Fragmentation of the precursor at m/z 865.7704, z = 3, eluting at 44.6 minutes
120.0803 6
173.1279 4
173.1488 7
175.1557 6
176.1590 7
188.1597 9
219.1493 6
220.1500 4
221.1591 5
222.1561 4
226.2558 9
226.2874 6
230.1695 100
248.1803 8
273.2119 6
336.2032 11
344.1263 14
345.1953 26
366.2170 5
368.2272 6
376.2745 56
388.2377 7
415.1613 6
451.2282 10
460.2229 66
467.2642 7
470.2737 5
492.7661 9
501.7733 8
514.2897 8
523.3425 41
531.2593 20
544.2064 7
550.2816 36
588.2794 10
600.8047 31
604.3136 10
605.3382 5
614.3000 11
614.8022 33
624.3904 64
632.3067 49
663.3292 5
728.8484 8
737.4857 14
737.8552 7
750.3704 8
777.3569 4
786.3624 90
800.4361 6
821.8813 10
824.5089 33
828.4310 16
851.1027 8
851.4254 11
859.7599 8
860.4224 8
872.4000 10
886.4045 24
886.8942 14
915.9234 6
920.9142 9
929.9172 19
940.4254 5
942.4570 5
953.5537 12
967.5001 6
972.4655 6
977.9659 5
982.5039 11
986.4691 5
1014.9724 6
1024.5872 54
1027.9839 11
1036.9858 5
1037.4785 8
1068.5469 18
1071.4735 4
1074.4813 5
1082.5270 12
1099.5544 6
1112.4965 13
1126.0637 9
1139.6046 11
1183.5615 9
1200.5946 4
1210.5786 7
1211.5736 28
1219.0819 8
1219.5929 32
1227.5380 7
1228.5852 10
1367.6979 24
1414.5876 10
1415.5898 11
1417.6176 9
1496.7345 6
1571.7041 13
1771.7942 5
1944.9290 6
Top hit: (+229.16)-DDATPVRDEPMDAESITFK(+229.16) - 0.99
Modifications: a TMT 6/10/11-plex tag on the N-terminus and a TMT 6/10/11-plex tag on K19 | Theoretical neutral mass: 2594.2940 Da | Error: -1.8 ppm | Intensity explained: 72% | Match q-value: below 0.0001 | Observed mass: 2594.289 Da | Stretches of unproven order: P5-V6
Peak labels:
whole tag	230.1695
b12^2+	786.3624
b2	460.2229
y3	624.3904
y1	376.2745
y7	1024.5872
b4	632.3067
y2	523.3425
b8^2+	550.2816
b9^2+	614.8022
y5	824.5089
b9-NH3	1211.5736
b1	345.1953
b14^2+	886.4045
y10	1367.6979
b3	531.2593
b15^2+	929.9172
y17^2+	1068.5469
b6	828.4310
y4	737.4857
internal PMD	344.1263
b12	1571.7041
b8-NH3	1082.5270
y6	953.5537
y8	1139.6046
b17-H2O^2+	1027.9839
b4-H2O	614.3000
y15^2+	982.5039
b9	1228.5852
b13^2+	821.8813
a4	604.3136
b7^2+	492.7661
b15-H2O^2+	920.9142
y18^2+	1126.0637
b17^2+ isotope	1037.4785
p-H2O^3+	859.7599
b11^2+	728.8484
b9-H2O	1210.5786
internal PMDAE	544.2064
y11	1496.7345
internal PMDA	415.1613
b7-NH3	967.5001
a6	800.4361
b8	1099.5544
imm F	120.0803
b17^2+	1036.9858
b14	1771.7942
b10^2+	663.3292
b16^2+	986.4691
a9	1200.5946
b12-H2O^2+	777.3569

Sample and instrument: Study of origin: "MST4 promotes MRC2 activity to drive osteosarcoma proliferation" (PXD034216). organism=Homo sapiens. The peptides come from proteins digested with trypsin. Instrument: Orbitrap Fusion (fragmentation by HCD).